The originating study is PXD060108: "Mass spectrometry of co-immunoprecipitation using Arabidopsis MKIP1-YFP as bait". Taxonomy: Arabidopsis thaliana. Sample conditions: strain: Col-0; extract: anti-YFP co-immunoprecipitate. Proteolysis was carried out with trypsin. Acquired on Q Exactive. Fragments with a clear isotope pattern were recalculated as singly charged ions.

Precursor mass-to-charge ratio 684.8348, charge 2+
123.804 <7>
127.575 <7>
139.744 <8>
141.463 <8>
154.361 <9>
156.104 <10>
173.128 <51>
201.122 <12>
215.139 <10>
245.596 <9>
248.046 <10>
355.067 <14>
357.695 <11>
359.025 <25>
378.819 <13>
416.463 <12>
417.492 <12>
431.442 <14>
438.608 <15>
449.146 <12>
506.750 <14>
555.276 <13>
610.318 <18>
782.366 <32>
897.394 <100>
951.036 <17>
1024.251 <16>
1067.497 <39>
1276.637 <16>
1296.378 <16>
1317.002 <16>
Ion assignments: 610.318 = y5, 782.366 = y7 +GD, 897.394 = y8 +D, 1067.497 = y10 +GL, 201.122 = b2 +SL, 173.128 = a2, 215.139 = int. LT
Peptide call: SLTGLDGDTQFSK [0.90]
Elemental formula: C58H93N15O23
Calculated monoisotopic mass: 1367.6569 Da
Mass error: -1.3 ppm
Explained intensity: 47%
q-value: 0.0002
Order taken from the database: S1-L2, G4-L5, G7-D8, T9-K13